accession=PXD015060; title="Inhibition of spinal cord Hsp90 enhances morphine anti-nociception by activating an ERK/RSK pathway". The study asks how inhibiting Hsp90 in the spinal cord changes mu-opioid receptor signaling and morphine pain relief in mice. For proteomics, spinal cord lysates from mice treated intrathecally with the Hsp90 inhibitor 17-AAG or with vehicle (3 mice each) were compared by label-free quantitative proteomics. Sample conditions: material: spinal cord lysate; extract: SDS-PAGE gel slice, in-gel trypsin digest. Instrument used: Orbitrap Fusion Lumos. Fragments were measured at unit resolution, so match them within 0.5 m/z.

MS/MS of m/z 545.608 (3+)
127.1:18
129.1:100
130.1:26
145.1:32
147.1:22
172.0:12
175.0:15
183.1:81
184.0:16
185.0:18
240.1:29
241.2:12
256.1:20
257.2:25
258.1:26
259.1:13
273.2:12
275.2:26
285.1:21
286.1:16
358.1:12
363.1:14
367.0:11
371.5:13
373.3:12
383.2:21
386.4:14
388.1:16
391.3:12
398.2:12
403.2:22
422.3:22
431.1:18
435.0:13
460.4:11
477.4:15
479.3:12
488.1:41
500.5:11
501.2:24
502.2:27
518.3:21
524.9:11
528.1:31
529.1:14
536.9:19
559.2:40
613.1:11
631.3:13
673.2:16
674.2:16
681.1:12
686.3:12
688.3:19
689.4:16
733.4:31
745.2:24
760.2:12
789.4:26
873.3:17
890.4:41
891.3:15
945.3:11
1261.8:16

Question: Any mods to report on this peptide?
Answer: Yes, modified as follows: oxidation on M3.

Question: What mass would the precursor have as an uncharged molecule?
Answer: It comes to 1633.802 Da, via (m/z − 1.00728) × 3.

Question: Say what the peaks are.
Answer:
y1 +K	147.1
y2 +Q	275.2
y3 +K	403.2
y4 +V	502.2
y5 +E	631.3
y9++	559.2
y1-H2O	129.1
b2-H2O	240.1
b3-NH3	388.1
b4-H2O	501.2
b2 or y2-NH3	258.1

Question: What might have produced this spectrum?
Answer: QEM(+15.99)NKDLEEVKQK
Conf.: 99%

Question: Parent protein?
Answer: Apolipoprotein A-I (Apoa1, Q00623), residues 107 to 119.

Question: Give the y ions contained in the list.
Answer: y1, y2, y3, y4, y5 and y9.